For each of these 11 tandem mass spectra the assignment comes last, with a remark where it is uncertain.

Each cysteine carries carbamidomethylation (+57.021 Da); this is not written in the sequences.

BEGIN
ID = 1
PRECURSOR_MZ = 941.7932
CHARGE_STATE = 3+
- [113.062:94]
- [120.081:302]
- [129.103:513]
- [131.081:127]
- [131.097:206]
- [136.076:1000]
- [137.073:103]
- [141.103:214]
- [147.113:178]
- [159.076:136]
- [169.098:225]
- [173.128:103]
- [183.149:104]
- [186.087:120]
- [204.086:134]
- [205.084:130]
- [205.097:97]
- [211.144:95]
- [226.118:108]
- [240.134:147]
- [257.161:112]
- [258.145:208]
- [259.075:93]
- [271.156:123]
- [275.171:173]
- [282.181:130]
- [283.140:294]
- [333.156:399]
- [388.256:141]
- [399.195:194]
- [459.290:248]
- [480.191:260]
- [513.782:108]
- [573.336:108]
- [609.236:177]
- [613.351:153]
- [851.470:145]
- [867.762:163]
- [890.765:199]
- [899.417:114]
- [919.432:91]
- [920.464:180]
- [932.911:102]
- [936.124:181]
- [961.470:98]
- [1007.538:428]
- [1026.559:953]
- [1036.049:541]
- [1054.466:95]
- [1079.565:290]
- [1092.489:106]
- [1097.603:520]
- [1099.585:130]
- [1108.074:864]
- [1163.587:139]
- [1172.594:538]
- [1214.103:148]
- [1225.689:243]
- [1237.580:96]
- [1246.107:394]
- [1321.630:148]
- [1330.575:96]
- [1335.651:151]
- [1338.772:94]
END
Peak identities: 147.11 [y1 +K], 275.17 [y2 +Q], 388.26 [y3 +L], 459.29 [y4 +A], 573.34 [y5 +N], 1026.56 [y9], 513.78 [y9²⁺], 1097.60 [y10 +A], 1225.69 [y11 +K], 613.35 [y11²⁺], 1338.77 [y12 +I], 1007.54 [y18²⁺], 1036.05 [y19²⁺ +G], 1079.57 [y20²⁺ +S], 1108.07 [y21²⁺ +G], 1172.59 [y22²⁺ +E], 1246.11 [y23²⁺ +M(ox)], 205.10 [b2 +FG], 333.16 [b3 +Q], 480.19 [b4 +M(ox)], 609.24 [b5 +E], 899.42 [b17²⁺], 129.10 [y1-H2O], 257.16 [y2-H2O], 258.15 [y2-NH3], 1163.59 [y22-H2O²⁺], 1214.10 [y23-CH4SO²⁺], 920.46 [precursor-CH4SO³⁺], 936.12 [precursor-NH3³⁺], 141.10 [AP-CO internal], 169.10 [AP internal], 186.09 [GQ internal], 120.08 [F immonium]
Possible identities:
* FGQM(ox)EGSGPSEQSFIKAPENINALQK - very strong

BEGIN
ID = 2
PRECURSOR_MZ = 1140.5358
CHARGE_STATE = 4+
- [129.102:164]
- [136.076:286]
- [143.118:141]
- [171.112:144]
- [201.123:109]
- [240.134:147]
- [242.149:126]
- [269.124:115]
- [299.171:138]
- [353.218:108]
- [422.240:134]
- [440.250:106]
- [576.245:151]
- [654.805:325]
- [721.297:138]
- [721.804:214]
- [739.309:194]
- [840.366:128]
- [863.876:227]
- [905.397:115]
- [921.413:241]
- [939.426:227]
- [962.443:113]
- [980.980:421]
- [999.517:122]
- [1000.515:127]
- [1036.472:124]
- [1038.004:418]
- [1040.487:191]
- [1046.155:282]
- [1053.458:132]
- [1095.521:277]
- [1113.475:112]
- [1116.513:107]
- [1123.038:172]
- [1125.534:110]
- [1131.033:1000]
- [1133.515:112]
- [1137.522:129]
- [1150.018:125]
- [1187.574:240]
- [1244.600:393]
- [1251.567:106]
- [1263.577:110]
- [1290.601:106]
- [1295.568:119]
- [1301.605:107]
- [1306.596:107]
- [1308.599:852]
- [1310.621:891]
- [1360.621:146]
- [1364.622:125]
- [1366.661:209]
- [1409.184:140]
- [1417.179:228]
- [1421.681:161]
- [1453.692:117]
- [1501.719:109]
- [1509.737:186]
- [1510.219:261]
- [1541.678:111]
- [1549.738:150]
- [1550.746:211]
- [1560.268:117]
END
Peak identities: -
Possible identities: no confident match

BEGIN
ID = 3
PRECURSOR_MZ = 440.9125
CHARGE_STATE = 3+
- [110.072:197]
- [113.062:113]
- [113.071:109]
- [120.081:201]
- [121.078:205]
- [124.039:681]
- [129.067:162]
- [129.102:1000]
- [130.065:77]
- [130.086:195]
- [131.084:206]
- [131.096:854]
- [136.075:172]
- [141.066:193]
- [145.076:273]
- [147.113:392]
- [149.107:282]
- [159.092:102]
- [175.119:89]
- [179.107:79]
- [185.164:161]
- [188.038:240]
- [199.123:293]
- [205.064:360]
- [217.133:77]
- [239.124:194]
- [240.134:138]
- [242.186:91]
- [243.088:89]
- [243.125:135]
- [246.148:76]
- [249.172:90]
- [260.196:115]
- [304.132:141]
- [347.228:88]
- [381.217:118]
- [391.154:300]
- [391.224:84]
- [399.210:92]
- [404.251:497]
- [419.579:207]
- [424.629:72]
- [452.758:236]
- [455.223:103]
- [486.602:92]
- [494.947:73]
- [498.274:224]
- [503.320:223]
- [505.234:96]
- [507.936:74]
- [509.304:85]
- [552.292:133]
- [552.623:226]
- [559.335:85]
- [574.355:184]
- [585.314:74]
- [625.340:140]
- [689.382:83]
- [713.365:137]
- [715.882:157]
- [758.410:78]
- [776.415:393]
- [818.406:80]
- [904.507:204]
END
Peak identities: 147.11 [y1 +K], 260.20 [y2 +I], 347.23 [y3 +S], 404.25 [y4 +G], 503.32 [y5 +V], 574.36 [y6 +A], 689.38 [y7 +D], 776.42 [y8 +S], 904.51 [y9 +K], 452.76 [y9²⁺], 509.30 [y10²⁺ +L], 205.06 [b2 +GM(ox)], 304.13 [b3 +V], 818.41 [b8], 129.10 [y1-H2O], 130.09 [y1-NH3], 242.19 [y2-H2O], 758.41 [y8-H2O], 141.07 [b2-CH4SO], 240.13 [b3-CH4SO], 399.21 [b4-H2O], 419.58 [precursor-CH4SO³⁺]
Possible identities:
* GM(ox)VLKSDAVGSIK - very strong

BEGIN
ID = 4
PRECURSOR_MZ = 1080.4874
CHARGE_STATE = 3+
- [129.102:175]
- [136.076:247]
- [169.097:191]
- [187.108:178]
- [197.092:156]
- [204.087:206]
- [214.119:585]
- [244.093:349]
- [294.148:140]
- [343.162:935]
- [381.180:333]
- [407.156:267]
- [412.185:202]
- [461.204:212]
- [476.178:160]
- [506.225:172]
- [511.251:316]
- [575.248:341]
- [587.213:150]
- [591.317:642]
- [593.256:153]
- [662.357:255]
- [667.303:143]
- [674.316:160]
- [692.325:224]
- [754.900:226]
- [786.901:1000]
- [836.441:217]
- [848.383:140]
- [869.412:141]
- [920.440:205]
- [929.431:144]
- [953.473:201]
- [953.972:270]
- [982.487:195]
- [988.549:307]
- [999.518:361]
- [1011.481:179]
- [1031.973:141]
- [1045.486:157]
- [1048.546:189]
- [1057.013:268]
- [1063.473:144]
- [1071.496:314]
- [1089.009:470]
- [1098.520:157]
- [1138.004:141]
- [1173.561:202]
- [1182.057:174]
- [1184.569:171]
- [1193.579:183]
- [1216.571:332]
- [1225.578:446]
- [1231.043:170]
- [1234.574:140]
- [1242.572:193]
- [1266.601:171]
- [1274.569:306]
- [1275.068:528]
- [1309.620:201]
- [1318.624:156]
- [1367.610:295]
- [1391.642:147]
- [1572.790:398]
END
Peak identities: 294.15 [y2 +M(ox)K], 381.18 [y3 +S], 591.32 [y5 +PI], 662.36 [y6 +A], 920.44 [y8 +EE], 1048.55 [y9 +K], 1572.79 [y14], 786.90 [y14²⁺], 836.44 [y15²⁺ +V], 953.47 [y17²⁺ +SM(ox)], 1138.00 [y20²⁺ +SS(ph)D], 1231.04 [y22²⁺ +SV], 1274.57 [y23²⁺ +S], 1367.61 [y25²⁺ +SV], 214.12 [b2 +VN], 343.16 [b3 +E], 506.23 [b4 +Y], 593.26 [b5 +S], 692.33 [b6 +V], 129.10 [y1-H2O], 754.90 [y14-CH4SO²⁺], 1045.49 [y19-H3PO4²⁺], 1089.01 [y20-H3PO4²⁺], 1182.06 [y22-H3PO4²⁺], 1225.58 [y23-H3PO4²⁺], 1242.57 [y23-CH4SO²⁺], 1318.62 [y25-H3PO4²⁺], 197.09 [b2-NH3], 575.25 [b5-H2O], 674.32 [b6-H2O], 848.38 [b8-H2O], 169.10 [AP internal], 187.11 [SV internal], 244.09 [NE internal], 407.16 [NEY internal], 412.19 [PDQA internal], 136.08 [Y immonium], 953.97 [y17²⁺ isotope], 1275.07 [y23²⁺ isotope]
Possible identities:
* VNEYSVSSVSS(ph)DSM(ox)VPDQALKEEAPISM(ox)K - moderate
* VNEYSVSSVS(ph)SDSM(ox)VPDQALKEEAPISM(ox)K - very weak
* VNEYSVSSVSSDS(ph)M(ox)VPDQALKEEAPISM(ox)K - very weak

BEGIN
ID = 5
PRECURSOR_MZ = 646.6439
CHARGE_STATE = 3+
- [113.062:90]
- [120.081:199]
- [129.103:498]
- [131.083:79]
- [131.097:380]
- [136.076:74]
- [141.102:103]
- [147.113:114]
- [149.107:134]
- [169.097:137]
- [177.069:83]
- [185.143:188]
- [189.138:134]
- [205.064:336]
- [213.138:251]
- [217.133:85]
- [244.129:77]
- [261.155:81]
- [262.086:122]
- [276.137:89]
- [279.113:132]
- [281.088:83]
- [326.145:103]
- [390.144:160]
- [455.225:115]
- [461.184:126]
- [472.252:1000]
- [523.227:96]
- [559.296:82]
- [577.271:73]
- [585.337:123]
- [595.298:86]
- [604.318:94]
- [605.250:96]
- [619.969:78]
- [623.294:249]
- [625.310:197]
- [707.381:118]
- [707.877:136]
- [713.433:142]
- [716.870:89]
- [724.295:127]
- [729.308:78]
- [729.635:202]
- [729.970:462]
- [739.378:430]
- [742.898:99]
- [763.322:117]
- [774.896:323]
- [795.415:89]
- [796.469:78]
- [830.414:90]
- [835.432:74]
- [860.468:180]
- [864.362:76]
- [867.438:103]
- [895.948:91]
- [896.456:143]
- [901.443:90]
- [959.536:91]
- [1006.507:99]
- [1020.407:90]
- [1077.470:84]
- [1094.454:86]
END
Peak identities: 147.11 [y1 +K], 261.16 [y2 +N], 131.08 [y2²⁺], 472.25 [y4 +PN], 585.34 [y5 +I], 713.43 [y6 +K], 860.47 [y7 +M(ox)], 959.54 [y8 +V], 739.38 [y13²⁺], 774.90 [y14²⁺ +A], 867.44 [y16²⁺ +GQ], 895.95 [y17²⁺ +G], 205.06 [b2 +M(ox)G], 262.09 [b3 +G], 390.14 [b4 +Q], 461.18 [b5 +A], 129.10 [y1-H2O], 244.13 [y2-NH3], 455.23 [y4-NH3], 796.47 [y7-CH4SO], 707.38 [y13-CH4SO²⁺], 742.90 [y14-CH4SO²⁺], 835.43 [y16-CH4SO²⁺], 326.15 [b4-CH4SO], 177.07 [a2], 625.31 [precursor-CH4SO³⁺], 276.14 [QF internal], 120.08 [F immonium], 707.88 [y13-CH4SO²⁺ isotope], 896.46 [y17²⁺ isotope]
Possible identities:
* M(ox)GGQAGADQFVM(ox)KIPNNK - very strong

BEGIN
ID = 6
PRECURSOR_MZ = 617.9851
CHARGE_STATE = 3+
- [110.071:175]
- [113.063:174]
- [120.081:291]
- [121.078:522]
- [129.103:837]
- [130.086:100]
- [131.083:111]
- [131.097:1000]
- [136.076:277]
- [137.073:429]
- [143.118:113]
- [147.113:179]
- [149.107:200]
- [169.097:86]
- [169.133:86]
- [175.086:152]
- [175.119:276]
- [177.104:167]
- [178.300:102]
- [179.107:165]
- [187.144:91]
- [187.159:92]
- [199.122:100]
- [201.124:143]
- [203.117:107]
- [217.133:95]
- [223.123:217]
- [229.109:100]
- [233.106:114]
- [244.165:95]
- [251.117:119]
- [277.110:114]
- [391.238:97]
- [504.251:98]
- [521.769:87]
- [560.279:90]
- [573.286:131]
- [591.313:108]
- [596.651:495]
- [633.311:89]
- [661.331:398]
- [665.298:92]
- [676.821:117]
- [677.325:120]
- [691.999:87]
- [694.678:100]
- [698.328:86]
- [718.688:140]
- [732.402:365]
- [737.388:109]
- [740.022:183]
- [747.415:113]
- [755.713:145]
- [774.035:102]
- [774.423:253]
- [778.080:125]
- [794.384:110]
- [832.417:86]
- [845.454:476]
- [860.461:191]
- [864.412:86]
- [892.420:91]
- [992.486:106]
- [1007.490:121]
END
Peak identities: -
Possible identities: no peptide assigned

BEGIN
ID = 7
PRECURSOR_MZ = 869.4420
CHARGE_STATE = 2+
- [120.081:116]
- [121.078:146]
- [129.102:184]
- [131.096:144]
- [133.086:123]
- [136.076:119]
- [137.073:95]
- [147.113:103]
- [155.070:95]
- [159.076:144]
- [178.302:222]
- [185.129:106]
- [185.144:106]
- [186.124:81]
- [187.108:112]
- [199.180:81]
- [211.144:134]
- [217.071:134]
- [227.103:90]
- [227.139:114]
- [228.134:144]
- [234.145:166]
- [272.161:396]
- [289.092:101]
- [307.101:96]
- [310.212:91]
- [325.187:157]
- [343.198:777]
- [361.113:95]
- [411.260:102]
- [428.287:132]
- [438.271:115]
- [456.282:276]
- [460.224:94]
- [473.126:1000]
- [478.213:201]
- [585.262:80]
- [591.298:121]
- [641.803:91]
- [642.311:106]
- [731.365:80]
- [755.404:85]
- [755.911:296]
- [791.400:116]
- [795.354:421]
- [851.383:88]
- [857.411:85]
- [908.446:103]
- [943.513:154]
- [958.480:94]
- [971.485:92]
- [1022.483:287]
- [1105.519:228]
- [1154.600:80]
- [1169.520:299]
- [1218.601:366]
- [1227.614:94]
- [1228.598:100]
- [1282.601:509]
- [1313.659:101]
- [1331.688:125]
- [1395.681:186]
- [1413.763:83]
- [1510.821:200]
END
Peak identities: 147.11 [y1 +K], 234.15 [y2 +S], 478.21 [y4 +DE], 591.30 [y5 +I], 795.35 [y7 +GM(ox)], 908.45 [y8 +L], 1022.48 [y9 +N], 1169.52 [y10 +M(ox)], 585.26 [y10²⁺], 1282.60 [y11 +L], 641.80 [y11²⁺], 1395.68 [y12 +I], 159.08 [b2 +SA], 272.16 [b3 +L], 343.20 [b4 +A], 456.28 [b5 +I], 129.10 [y1-H2O], 731.37 [y7-CH4SO], 958.48 [y9-CH4SO], 1105.52 [y10-CH4SO], 1218.60 [y11-CH4SO], 1331.69 [y12-CH4SO], 325.19 [b4-H2O], 438.27 [b5-H2O], 428.29 [a5], 185.13 [AL internal], 228.13 [NL internal], 642.31 [y11²⁺ isotope]
Possible identities:
* SALAILM(ox)NLGM(ox)IDESK - very strong

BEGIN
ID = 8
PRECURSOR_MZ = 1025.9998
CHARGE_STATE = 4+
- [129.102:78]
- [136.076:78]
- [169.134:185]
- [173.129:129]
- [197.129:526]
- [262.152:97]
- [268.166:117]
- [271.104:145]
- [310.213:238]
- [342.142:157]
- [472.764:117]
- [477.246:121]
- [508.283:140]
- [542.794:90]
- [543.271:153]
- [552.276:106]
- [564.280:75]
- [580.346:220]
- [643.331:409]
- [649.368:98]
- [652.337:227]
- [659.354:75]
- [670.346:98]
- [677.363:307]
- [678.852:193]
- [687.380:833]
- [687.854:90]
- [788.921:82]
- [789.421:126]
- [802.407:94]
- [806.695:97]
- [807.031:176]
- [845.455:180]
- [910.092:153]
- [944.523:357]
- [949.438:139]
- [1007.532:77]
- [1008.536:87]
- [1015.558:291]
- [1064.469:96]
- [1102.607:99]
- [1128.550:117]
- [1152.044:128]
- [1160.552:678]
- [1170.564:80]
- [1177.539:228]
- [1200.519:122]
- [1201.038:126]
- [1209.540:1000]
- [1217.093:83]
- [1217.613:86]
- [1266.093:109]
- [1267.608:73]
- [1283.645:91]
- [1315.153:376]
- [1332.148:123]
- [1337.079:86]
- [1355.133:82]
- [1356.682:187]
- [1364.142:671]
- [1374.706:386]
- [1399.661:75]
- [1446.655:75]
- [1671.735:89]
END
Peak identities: -
Possible identities: unknown

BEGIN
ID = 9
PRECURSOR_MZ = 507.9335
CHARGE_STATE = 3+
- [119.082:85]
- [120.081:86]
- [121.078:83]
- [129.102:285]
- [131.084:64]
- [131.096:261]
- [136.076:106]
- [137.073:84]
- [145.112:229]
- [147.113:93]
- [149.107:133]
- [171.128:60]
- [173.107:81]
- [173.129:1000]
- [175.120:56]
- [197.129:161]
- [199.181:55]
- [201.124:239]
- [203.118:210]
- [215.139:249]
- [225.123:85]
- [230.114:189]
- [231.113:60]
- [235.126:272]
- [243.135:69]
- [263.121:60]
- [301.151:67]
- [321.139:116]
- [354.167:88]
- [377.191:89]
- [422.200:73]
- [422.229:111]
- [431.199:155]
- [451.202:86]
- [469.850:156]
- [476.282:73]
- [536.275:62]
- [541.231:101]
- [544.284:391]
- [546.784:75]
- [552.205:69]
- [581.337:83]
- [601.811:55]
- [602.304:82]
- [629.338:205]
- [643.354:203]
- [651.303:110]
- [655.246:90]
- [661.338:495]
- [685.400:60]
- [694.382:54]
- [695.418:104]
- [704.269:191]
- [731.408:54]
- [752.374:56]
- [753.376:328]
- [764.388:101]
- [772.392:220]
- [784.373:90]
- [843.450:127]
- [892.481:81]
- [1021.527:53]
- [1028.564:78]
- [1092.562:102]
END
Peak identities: 147.11 [y1 +K], 536.28 [y4 +EM(ox)L], 651.30 [y5 +D], 764.39 [y6 +L], 892.48 [y7 +K], 1021.53 [y8 +E], 1092.56 [y9 +A], 546.78 [y9²⁺], 661.34 [y11²⁺ +TQ], 201.12 [b2 +TV], 129.10 [y1-H2O], 1028.56 [y9-CH4SO], 601.81 [y10-H2O²⁺], 602.30 [y10-NH3²⁺], 629.34 [y11-CH4SO²⁺], 173.13 [a2], 301.15 [TQA internal]
Possible identities:
* TVTQAEKLDEM(ox)LK - very strong

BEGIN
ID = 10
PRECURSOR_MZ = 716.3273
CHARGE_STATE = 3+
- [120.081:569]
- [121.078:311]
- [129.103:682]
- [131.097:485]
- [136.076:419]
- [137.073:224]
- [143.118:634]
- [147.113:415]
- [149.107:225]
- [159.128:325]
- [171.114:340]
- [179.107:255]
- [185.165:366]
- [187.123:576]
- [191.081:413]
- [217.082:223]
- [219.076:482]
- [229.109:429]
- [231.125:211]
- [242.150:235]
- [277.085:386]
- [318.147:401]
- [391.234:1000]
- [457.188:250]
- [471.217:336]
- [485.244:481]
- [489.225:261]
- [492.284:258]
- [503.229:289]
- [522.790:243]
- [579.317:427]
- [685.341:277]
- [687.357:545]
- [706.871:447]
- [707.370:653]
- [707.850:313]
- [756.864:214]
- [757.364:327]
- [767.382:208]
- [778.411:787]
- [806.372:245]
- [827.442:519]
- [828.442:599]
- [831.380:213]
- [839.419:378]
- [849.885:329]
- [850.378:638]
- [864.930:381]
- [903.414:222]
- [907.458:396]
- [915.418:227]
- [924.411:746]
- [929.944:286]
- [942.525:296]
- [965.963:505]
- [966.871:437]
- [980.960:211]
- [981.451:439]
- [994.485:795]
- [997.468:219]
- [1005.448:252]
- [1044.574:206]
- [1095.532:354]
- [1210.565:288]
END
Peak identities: 147.11 [y1 +K], 391.23 [y3 +PF], 492.28 [y4 +T], 579.32 [y5 +S], 707.37 [y6 +Q], 778.41 [y7 +A], 907.46 [y8 +E], 994.49 [y9 +S], 1095.53 [y10 +T], 1210.57 [y11 +D], 915.42 [y16²⁺], 171.11 [b2 +GI], 318.15 [b3 +M(ox)], 129.10 [y1-H2O], 489.23 [y9-NH3²⁺], 143.12 [a2], 120.08 [F immonium]
Possible identities:
* GIM(ox)ESFQQDTSEAQSTPFK - very strong

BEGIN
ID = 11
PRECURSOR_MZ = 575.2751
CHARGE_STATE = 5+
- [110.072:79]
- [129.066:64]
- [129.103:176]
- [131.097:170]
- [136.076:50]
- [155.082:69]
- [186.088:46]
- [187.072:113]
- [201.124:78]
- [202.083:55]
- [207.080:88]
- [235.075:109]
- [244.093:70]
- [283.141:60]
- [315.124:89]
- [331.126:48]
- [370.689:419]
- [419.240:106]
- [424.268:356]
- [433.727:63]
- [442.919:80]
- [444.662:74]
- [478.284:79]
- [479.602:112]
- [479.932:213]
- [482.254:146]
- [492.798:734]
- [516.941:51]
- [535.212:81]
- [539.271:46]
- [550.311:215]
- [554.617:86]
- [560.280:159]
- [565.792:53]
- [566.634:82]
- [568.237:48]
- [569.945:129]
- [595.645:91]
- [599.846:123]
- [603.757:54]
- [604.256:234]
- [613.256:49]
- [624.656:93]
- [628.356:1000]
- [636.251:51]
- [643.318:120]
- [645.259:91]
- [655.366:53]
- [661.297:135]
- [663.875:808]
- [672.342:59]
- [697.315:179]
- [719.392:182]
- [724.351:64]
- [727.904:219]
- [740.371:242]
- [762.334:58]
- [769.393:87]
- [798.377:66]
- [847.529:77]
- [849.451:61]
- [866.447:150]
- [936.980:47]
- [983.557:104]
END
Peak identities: 847.53 [y7], 424.27 [y7²⁺], 492.80 [y8²⁺ +H], 550.31 [y9²⁺ +D], 599.85 [y10²⁺ +V], 628.36 [y11²⁺ +G], 419.24 [y11³⁺], 663.88 [y12²⁺ +A], 442.92 [y12³⁺], 727.90 [y13²⁺ +Q], 849.45 [y16²⁺ +GGE], 566.63 [y16³⁺], 595.65 [y17³⁺ +S], 624.66 [y18³⁺ +S], 235.08 [b2 +M(ox)S], 444.66 [b8²⁺], 645.26 [b13²⁺], 655.37 [y12-NH3²⁺], 719.39 [y13-NH3²⁺], 207.08 [a2], 129.07 [AG internal], 186.09 [GQ internal], 187.07 [GE internal], 201.12 [IS internal], 202.08 [SGG internal], 244.09 [GGE internal], 331.13 [SGGE internal], 110.07 [H immonium]
Possible identities:
* M(ox)SGQESHDISSGGEQAGVDHPPPRKPR - very strong

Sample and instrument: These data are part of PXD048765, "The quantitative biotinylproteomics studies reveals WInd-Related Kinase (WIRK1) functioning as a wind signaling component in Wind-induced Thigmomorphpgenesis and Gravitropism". The material is from Arabidopsis thaliana. Arabidopsis transgenic plants expressing TurboID alone or fused to MKK1 or MKK2 were grown with biotin and estradiol, given a short wind treatment, and analysed by proximity-labeling biotinylproteomics with 15N/14N metabolic labeling. The aim was to find proteins near MKK1 and MKK2 in wind force signaling. Instrument: Orbitrap Fusion Lumos.